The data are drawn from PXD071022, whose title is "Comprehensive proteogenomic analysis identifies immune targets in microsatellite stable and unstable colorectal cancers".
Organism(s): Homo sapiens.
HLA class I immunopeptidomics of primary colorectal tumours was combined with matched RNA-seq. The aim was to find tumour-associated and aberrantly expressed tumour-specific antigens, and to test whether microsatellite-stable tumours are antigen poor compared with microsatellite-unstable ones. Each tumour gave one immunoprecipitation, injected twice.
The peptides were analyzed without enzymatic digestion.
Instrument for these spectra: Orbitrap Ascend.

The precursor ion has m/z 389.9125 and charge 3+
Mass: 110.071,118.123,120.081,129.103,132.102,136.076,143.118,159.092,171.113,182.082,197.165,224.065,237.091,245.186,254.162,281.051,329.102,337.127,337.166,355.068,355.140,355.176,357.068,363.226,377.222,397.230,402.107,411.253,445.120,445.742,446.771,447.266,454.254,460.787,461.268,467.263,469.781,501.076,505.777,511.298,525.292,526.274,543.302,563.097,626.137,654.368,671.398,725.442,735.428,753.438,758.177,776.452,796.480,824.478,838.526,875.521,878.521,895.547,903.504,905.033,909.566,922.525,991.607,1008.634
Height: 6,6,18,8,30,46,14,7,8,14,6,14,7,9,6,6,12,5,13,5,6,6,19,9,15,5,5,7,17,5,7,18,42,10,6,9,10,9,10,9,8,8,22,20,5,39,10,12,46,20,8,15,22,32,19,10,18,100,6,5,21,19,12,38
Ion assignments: y1 +L (132.102), y2 +L (245.186), b2 +RP (254.162), b5 +NGT (526.274), b6 +K (654.368), b7 +V (753.438), b7^2 (377.222), b8 +A (824.478), b7-18 (735.428), a7 (725.442), a8 (796.480)
Peptide call: RPNGTKVAVLL
Conf.: confident, 99%
Chemical formula: C52H94N16O14 | Calculated monoisotopic mass: 1166.7135 Da | Protein: Atlastin-2 (ATL2, Q8NHH9) | Organism: Homo sapiens | Measured neutral mass: 1166.716 Da | Stretches of unproven order: R1-P2, N3-T5